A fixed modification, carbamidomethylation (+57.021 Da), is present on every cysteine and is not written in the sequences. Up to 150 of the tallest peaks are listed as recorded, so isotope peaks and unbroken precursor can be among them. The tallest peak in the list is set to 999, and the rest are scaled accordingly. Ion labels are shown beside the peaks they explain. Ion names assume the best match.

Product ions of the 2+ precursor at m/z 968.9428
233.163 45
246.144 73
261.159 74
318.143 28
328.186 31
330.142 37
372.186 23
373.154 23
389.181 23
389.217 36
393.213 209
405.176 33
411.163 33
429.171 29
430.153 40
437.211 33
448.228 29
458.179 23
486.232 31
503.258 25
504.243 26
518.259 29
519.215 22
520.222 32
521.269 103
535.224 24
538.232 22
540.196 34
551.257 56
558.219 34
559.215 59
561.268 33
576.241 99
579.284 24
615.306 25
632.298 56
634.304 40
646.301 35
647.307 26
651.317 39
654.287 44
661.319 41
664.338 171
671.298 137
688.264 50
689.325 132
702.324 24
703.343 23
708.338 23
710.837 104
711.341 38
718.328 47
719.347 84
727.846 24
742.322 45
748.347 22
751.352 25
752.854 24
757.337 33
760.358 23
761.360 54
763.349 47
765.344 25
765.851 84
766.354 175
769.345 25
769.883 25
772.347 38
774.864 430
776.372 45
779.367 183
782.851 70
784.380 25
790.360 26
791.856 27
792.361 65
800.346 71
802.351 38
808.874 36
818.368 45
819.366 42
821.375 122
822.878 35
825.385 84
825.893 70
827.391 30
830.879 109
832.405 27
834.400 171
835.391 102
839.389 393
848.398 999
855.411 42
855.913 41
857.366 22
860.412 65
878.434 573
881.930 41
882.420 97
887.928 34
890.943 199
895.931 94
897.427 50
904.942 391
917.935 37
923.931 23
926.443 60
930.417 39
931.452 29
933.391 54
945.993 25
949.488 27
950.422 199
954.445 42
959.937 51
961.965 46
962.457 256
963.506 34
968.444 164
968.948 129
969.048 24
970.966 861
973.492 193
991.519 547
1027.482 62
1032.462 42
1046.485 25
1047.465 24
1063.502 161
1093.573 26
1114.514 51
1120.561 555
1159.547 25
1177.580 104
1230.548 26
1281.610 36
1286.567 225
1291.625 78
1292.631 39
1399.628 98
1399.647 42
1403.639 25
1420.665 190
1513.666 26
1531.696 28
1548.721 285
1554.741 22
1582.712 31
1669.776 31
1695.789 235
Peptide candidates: none found

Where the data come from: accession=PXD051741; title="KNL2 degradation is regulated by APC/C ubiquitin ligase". This one is from Arabidopsis thaliana. GS-tagged KNL2 was affinity-purified on IgG magnetic beads from PSB-D cell extracts, separated by SDS-PAGE, and the gel lanes were sliced and digested in-gel with trypsin. Peptides were run on a C18 nanoLC coupled to a maXis plus UHR-QTOF with DDA and CID. Sample conditions: extract: IgG bead affinity purification, in-gel tryptic digest. Enzymatic digestion was performed using trypsin. Analysis was carried out on maXis.